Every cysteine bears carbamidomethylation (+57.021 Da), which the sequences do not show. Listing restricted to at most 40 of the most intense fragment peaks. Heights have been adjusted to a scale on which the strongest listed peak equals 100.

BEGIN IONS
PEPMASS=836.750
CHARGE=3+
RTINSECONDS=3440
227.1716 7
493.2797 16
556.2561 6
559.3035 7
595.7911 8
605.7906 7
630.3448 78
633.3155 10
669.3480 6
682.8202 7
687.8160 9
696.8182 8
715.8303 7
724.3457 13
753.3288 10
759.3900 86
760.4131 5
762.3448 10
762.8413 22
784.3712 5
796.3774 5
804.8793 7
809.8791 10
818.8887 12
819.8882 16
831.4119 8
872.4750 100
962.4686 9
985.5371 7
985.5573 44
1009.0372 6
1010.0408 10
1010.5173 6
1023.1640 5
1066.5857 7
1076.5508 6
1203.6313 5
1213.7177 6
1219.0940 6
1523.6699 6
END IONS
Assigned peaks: 630.3448 y6, 759.3900 y7, 872.4750 y8, 985.5573 y9, 493.2797 y9(2+), 1203.6313 y11, 633.3155 b5, 962.4686 b8, 595.7911 b10(2+), 696.8182 b12(2+), 1523.6699 b13, 762.3448 b13(2+), 818.8887 b14(2+), 687.8160 b12-H2O(2+), 753.3288 b13-H2O(2+), 809.8791 b14-H2O(2+), 669.3480 PESLEI internal
Hits:
* FKMPESLEIDDSMILEPASVEK: high, 90%
Formula: C110H178N24O38S2; Monoisotopic mass: 2507.2175 Da; Bonds covered: 9 of 21; Taxon: Candidatus Lokiarchaeum

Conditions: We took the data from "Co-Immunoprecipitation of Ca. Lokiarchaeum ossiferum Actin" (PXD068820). Organism of origin: Candidatus Lokiarchaeum ossiferum. Sample details: material: formaldehyde-crosslinked cell lysate; treatment: IgG beads (control); extract: immunoprecipitation, on-bead digest. Peptides were produced with trypsin as the protease. MS/MS acquired on timsTOF HT.